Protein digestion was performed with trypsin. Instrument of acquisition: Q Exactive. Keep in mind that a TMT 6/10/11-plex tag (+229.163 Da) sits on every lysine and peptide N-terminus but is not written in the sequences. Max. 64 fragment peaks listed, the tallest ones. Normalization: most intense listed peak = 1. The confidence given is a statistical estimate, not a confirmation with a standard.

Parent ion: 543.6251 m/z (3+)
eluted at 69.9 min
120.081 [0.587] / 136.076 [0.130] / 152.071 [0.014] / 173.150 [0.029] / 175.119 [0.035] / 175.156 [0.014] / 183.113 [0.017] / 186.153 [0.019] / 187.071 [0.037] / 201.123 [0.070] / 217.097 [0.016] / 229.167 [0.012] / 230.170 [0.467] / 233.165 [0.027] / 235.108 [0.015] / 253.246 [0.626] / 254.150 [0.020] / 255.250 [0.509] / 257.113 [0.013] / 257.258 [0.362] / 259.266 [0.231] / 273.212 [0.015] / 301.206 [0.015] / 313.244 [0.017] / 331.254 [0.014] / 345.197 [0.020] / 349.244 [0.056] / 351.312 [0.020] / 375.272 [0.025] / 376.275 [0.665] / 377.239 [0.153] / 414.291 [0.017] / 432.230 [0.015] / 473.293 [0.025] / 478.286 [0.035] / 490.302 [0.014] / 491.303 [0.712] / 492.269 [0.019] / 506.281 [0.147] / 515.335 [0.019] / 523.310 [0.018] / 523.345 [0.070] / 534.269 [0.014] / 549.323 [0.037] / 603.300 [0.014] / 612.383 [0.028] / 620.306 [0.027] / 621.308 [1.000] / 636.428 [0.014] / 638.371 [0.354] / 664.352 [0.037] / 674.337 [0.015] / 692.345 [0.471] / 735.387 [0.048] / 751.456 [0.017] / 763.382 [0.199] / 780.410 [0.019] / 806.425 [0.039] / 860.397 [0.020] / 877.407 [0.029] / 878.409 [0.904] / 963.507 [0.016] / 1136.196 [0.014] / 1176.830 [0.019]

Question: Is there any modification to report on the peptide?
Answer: No, nothing to report.

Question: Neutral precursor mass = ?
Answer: The neutral mass is 1627.853 Da, from (m/z − 1.00728) × 3.

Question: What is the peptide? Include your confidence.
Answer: FEDAADLFDK
Conf.: firm, 99%
Other contenders: none close

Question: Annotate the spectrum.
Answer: Imm-F at 120.081; int(DA) at 187.071; cleaved tag at 230.170; a1 at 349.244; y1 at 376.275; b1 at 377.239; y2-H2O at 473.293; a2 at 478.286; y2 at 491.303; b2 at 506.281; b3-H2O at 603.300; b3 at 621.308; y3 at 638.371; a4 at 664.352; b4-H2O at 674.337; b4 at 692.345; a5 at 735.387; y4 at 751.456; b5 at 763.382; b6-H2O at 860.397; b6 at 878.409

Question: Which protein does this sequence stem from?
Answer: Alpha-soluble NSF attachment protein (KIW84_021009, A0A9D5B4V3, Pisum sativum), residues 29 to 38 (not unique: other genes encoding it, 1).

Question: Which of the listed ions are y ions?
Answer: y1, y2, y3 and y4.

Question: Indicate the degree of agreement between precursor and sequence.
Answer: Compared with the calculated m/z (543.6239), the error amounts to +2.2 ppm.

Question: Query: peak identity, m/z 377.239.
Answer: The peak at m/z 377.239 is assigned to b1, which represents the first residue (F), charge 1+.